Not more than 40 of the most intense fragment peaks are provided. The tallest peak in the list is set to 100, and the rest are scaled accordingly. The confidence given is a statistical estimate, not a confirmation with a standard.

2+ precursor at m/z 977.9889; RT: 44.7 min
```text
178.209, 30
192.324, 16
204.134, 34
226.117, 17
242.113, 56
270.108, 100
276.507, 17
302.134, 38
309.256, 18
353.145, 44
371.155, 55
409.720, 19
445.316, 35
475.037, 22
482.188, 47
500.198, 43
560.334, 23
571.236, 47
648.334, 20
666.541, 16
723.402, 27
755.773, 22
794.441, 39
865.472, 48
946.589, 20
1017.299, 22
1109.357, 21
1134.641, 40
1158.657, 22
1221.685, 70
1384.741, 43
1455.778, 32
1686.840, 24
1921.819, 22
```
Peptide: [Delta:H(2)C(2)]-NETEAYSGLVAAYDKLGK
Match confidence: 90%
Calculated monoisotopic mass: 1953.9684 Da
Mass error: -2.6 ppm
Backbone bonds with an ion: 12 of 17
From protein: RagB/SusD domain protein (Fjoh_1561, A5FJL9)
Protein's organism: Flavobacterium johnsoniae
Neutral mass: 1953.963 Da
Residues whose order the peaks leave open: N1-E2, G8-V10, K15-L16, G17-K18
Peak labels: y2 at 204.134; y4 at 445.316; y5 at 560.334; y6 at 723.402; y7 at 794.441; y8 at 865.472; y11 at 1134.641; y12 at 1221.685; y13 at 1384.741; y14 at 1455.778; b2 at 270.108; b3 at 371.155; b4 at 500.198; b5 at 571.236; b3-H2O at 353.145; b4-H2O at 482.188; a2 at 242.113; int(TEA) at 302.134

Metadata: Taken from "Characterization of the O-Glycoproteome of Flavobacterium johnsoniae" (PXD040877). Material from Flavobacterium johnsoniae UW101 was analysed. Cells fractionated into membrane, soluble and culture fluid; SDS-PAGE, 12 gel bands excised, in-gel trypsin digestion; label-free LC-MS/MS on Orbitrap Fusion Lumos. Experimental condition: strain: UW101; extract: SDS-PAGE gel bands, trypsin digest. The sample was digested using trypsin. Instrument for these spectra: Orbitrap Fusion Lumos.